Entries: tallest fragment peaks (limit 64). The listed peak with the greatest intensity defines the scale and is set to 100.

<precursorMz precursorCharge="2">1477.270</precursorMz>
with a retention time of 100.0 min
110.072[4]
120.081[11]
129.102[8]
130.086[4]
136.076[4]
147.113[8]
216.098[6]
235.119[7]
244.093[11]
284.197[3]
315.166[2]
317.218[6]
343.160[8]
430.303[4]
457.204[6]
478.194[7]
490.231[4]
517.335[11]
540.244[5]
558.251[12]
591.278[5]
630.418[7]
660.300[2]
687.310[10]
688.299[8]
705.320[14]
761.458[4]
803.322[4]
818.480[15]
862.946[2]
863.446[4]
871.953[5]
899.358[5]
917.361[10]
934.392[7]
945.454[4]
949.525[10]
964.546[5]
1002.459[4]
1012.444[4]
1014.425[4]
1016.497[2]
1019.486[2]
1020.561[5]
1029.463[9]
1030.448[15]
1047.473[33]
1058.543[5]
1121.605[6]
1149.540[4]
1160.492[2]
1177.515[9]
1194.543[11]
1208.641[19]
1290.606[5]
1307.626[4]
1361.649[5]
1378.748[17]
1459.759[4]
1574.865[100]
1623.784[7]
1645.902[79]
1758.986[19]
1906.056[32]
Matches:
  DQVNTFDNIFIAPVGISTAMGMISLGLK via the M+1 peak: 90%
Elemental formula: C132H214N32O40S2
Share of listed intensity explained: 87%
Neutral mass: 2952.525 Da (M+1 peak)
Fragment annotation:
147.113: y1
317.218: y3
430.303: y4
517.335: y5
630.418: y6
761.458: y7
818.480: y8
949.525: y9
1020.561: y10
1121.605: y11
1208.641: y12
1378.748: y14
1574.865: y16
1645.902: y17
1758.986: y18
1906.056: y19
244.093: b2
343.160: b3
457.204: b4
558.251: b5
705.320: b6
934.392: b8
1047.473: b9
1194.543: b10
1307.626: b11
129.102: y1-H2O
130.086: y1-NH3
540.244: b5-H2O
687.310: b6-H2O
688.299: b6-NH3
803.322: b7-NH3
917.361: b8-NH3
1029.463: b9-H2O
1030.448: b9-NH3
1177.515: b10-NH3
1290.606: b11-NH3
1361.649: b12-NH3
216.098: a2
315.166: a3
1019.486: a9
284.197: int(LGL)
478.194: int(NTFD)
490.231: int(FDNI)
120.081: imm. F

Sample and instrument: The sample analysed here came from Homo sapiens. The proteins had been digested by trypsin. Fragmentation by HCD.